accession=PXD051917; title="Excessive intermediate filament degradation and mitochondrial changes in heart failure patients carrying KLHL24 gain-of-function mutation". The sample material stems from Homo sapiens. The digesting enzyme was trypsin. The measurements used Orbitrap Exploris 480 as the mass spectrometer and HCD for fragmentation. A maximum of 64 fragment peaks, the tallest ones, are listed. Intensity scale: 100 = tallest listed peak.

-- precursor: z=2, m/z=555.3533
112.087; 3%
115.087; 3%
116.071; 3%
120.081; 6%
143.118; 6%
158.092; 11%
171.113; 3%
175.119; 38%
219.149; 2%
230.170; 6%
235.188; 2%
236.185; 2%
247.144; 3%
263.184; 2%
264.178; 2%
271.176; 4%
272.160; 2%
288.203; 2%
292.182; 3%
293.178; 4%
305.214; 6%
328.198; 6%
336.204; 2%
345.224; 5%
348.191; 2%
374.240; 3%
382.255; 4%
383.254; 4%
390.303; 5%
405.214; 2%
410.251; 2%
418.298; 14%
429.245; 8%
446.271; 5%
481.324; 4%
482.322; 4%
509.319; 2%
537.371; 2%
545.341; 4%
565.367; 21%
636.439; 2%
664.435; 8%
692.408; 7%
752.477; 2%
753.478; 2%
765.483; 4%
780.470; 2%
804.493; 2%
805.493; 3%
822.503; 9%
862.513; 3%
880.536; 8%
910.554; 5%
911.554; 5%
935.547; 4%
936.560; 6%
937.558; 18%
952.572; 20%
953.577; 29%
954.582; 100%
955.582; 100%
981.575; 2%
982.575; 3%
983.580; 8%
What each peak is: 112.087 immonium R-NH3, 120.081 immonium F, 158.092 y1-NH3, 175.119 y1, 271.176 y2-NH3, 272.160 internal TGI, 288.203 y2, 305.214 whole tag, 328.198 y3-NH3, 345.224 y3, 348.191 internal FVT, 390.303 a1, 405.214 internal FVTG, 418.298 b1, 429.245 y4-NH3, 446.271 y4, 537.371 a2, 545.341 y5, 565.367 b2, 636.439 a3, 664.435 b3, 692.408 y6, 765.483 b4, 804.493 b5-H2O, 822.503 b5
Likeliest peptide: [TMTpro]-LFVTGIR (99%)
Modified residues: a TMTpro tag on the N-terminus | Calculated monoisotopic mass: 1108.6929 Da | Explained intensity: 32% | Organism: Homo sapiens | Neutral mass: 1108.692 Da | Order taken from the database: none